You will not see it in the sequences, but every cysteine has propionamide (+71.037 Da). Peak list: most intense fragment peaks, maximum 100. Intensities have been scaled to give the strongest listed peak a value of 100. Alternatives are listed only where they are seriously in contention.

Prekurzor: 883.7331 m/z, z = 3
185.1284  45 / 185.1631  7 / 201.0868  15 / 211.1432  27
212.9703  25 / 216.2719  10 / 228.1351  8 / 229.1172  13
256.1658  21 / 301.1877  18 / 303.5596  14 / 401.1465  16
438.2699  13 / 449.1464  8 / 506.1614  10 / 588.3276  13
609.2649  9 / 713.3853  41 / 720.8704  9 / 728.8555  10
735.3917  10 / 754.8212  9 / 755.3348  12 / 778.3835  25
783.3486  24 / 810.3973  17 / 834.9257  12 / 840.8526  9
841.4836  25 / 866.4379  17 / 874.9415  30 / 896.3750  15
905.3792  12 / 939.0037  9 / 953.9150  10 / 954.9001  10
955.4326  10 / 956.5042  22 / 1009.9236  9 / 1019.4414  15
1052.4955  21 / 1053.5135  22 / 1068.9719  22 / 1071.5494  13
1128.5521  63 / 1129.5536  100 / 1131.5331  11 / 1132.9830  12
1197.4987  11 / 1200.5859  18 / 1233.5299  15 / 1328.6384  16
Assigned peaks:
mz,ion
185.1284,b_2
783.3486,y_14^2
1052.4955,y_9
256.1658,b_3
301.1877,y_3
866.4379,y_7
896.3750,y_16-NH3^2
588.3276,y_5
1132.9830,y_20^2
1197.4987,y_21^2
735.3917,y_6
754.8212,y_13^2
840.8526,y_15^2
1009.9236,y_18-H2O^2
Likeliest peptide: ALAEEVEVQDGPN(deam)EDGEMFMRPGK 85%
Chemical formula: C111H173N29O42S2; Error: +1.5 ppm; Backbone bonds with an ion: 11 of 23; Protein match: Cytochrome c1, heme protein, mitochondrial (CYC1, P00125); Position in protein: 147-170; Precursor neutral mass: 2648.177 Da

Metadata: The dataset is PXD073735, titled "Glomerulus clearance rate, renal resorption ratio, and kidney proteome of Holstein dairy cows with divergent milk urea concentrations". The specimen is from Bos taurus. Recorded for this sample: strain: German Holstein; material: kidney cortex and medulla; medium: total mixed ration, 15% crude protein. Cleaved with trypsin. The instrument in this experiment was Q Exactive HF.